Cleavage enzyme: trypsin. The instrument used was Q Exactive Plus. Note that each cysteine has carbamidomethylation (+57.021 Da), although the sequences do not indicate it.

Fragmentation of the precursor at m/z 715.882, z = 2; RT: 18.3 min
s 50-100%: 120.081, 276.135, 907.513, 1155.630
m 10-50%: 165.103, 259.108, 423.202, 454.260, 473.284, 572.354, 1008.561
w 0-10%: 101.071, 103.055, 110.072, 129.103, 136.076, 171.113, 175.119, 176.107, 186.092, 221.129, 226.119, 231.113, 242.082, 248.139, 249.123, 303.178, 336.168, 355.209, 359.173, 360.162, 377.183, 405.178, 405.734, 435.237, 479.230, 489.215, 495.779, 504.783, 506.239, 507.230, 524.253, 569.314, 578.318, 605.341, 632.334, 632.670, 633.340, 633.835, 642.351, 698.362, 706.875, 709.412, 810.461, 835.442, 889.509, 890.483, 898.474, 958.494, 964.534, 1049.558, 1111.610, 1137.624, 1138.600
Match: FQFTPTHVGLQR
Reliability: 99%
Modifications: none | Theoretical neutral mass: 1429.7466 Da | Neutral mass: 1429.749 Da | Order not fixed by the main ion series: G9-L10
Labelled peaks: 101.071 is imm(Q), 110.072 is imm(H), 120.081 is imm(F), 171.113 is int. GL, 175.119 is y1, 221.129 is int. FT-CO, 231.113 is int. FT-H2O, 248.139 is a2, 249.123 is int. FT, 259.108 is b2-NH3, 276.135 is b2, 303.178 is y2, 336.168 is int. PTH, 355.209 is y6++, 359.173 is int. QFT-H2O, 377.183 is int. QFT, 405.734 is y7++, 423.202 is b3, 435.237 is int. PTHV, 454.260 is y8++, 473.284 is y4, 495.779 is y9-H2O++, 504.783 is y9++, 506.239 is b4-H2O, 507.230 is b4-NH3, 524.253 is b4, 569.314 is y10-H2O++, 572.354 is y5, 578.318 is y10++, 605.341 is int. PTHVGL, 633.340 is y11-H2O++, 633.835 is y11-NH3++, 642.351 is y11++, 706.875 is precursor-H2O++, 709.412 is y6, 810.461 is y7, 889.509 is y8-H2O, 890.483 is y8-NH3, 907.513 is y8, 1008.561 is y9, 1137.624 is y10-H2O, 1138.600 is y10-NH3, 1155.630 is y10